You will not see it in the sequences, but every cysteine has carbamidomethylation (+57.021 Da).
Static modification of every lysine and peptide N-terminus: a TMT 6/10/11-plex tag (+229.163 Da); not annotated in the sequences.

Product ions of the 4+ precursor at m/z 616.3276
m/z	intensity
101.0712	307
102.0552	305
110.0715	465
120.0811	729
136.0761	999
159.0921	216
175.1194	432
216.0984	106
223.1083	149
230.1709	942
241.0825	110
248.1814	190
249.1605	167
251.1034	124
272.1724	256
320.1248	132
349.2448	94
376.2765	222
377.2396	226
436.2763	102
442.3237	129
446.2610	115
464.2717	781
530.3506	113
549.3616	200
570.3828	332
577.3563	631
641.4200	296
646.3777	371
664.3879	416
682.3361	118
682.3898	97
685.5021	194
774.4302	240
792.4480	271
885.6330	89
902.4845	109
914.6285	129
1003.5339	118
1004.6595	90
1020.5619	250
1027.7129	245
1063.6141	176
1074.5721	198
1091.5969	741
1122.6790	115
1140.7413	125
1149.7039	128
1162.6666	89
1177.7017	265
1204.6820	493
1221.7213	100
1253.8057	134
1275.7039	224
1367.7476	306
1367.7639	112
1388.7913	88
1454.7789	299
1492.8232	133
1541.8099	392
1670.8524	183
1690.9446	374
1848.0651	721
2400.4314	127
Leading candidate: FSLSQESSYIATQYSLRPR 99%
Mods: only the fixed ones; Molecular formula: C107[13C]4H173N28[15N]O34; Error: +0.4 ppm; Share of listed intensity explained: 64%; Bond coverage: 13 of 18; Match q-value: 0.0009; Protein: Delta(14)-sterol reductase LBR (LBR, Q14739); Location: 153-171; Species: Homo sapiens; Observed mass: 2461.281 Da; Residues whose order the peaks leave open: T12-R17
Assignments: 101.07 (Imm-Q); 102.06 (Imm-E); 120.08 (Imm-F); 136.08 (Imm-Y); 175.12 (y1+); 216.10 (internal-SQ); 223.11 (internal-SY-CO); 230.17 (whole tag); 251.10 (internal-SY); 272.17 (y2+); 349.24 (a1+); 377.24 (b1+); 436.28 (a2+); 446.26 (b2-H2O+); 464.27 (b2+); 549.36 (a3+); 577.36 (b3+); 646.38 (b4-H2O+); 664.39 (b4+); 774.43 (b5-H2O+); 792.45 (b5+); 902.48 (y7-NH3+); 1003.53 (y8-NH3+); 1020.56 (y8+); 1074.57 (y9-NH3+); 1091.60 (y9+); 1204.68 (y10+); 1367.75 (y11+); 1454.78 (y12+); 1541.81 (y13+); 1670.85 (y14+)

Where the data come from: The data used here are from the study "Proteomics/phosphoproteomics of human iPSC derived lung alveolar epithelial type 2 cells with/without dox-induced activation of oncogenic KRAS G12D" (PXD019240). This one is from Homo sapiens. Enzymatic digestion was performed using trypsin. The experiment used Q Exactive HF-X as its mass spectrometer. The peak lists were processed by MaxQuant, which moves fragments of known charge to their 1+ m/z.